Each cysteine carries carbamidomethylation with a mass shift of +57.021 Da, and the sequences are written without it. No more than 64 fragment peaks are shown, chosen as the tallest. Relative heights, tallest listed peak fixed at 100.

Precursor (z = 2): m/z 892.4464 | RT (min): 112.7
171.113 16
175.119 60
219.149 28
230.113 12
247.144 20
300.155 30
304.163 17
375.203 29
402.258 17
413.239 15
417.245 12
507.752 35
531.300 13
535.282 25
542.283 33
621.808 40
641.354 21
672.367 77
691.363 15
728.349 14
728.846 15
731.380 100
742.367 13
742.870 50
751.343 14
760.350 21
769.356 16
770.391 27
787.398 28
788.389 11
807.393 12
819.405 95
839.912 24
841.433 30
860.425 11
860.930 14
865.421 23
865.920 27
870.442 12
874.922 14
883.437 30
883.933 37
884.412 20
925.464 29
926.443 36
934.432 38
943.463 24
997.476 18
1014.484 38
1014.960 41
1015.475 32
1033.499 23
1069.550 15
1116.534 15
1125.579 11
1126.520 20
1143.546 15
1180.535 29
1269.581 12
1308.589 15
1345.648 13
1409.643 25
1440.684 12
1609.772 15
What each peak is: b2 at 171.113, y1 at 175.119, b3 at 300.155, y3 at 402.258, b4 at 413.239, y9(2+) at 507.752, y4 at 531.300, b5 at 542.283, y11(2+) at 621.808, b6 at 641.354, y6 at 731.380, y13(2+) at 742.870, b7 at 770.391, y14(2+) at 807.393, b8 at 841.433, prec-H2O(2+) at 883.437, prec-NH3(2+) at 883.933, y8 at 943.463, y9-NH3 at 997.476, y10-NH3 at 1126.520, y10 at 1143.546, b15 at 1609.772
Candidates:
- AVELEVEAPDAEEARR (confidence 99%)
Modified residues: none
Theoretical neutral mass: 1782.8748 Da
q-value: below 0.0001
Residues the ladder does not order: A1-V2, P9-D10, A11-E12, A14-R15

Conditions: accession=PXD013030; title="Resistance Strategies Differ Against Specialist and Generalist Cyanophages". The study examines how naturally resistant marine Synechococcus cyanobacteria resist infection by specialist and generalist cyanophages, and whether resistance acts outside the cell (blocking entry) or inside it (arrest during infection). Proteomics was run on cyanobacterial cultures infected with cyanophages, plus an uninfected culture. The sample: organism: Synechococcus; treatment: cyanophage infection. For digestion, trypsin was used. Fragmentation was carried out by HCD, with Q Exactive as the instrument.